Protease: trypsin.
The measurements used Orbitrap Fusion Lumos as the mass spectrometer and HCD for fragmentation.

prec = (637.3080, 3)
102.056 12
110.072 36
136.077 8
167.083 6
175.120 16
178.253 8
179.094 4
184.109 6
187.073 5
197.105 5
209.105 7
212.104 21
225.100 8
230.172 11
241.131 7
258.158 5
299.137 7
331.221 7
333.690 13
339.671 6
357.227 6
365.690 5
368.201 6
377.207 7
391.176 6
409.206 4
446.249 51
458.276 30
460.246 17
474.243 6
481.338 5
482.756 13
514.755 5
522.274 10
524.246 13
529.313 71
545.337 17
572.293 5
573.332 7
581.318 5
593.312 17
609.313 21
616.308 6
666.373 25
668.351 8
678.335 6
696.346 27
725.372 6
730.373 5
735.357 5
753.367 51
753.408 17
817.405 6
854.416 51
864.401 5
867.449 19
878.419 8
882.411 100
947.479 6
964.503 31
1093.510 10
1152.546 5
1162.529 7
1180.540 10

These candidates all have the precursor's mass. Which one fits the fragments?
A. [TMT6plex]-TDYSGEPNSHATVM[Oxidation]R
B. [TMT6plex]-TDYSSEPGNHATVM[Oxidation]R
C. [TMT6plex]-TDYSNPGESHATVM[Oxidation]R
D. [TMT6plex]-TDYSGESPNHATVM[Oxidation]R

(A)
Matched b and y ions by option: 16 for A, 10 for B, 13 for C and 13 for D.

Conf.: 0.99
Ion assignments: E immonium 102.056 | H immonium 110.072 | Y immonium 136.077 | y1 175.120 | int. PN-CO 184.109 | int. GE 187.073 | int. SH-CO 197.105 | int. HA 209.105 | int. PN 212.104 | int. SH 225.100 | whole tag 230.172 | y2-CH4SO 258.158 | int. PNS 299.137 | b1 331.221 | y6-CH4SO^2 333.690 | y3-CH4SO 357.227 | y6^2 365.690 | y7-CH4SO^2 377.207 | y7^2 409.206 | b2 446.249 | y4-CH4SO 458.276 | y9-CH4SO^2 482.756 | y9^2 514.755 | y4 522.274 | y5-CH4SO 529.313 | a3 581.318 | y5 593.312 | b3 609.313 | y6-CH4SO 666.373 | a4 668.351 | b4-H2O 678.335 | b4 696.346 | a5 725.372 | y6 730.373 | b5-H2O 735.357 | b5 753.367 | y7-CH4SO 753.408 | y7 817.405 | a6 854.416 | b6-H2O 864.401 | y8-CH4SO 867.449 | b6 882.411 | y9-CH4SO 964.503 | b8 1093.510 | a9 1152.546 | b9-H2O 1162.529 | b9 1180.540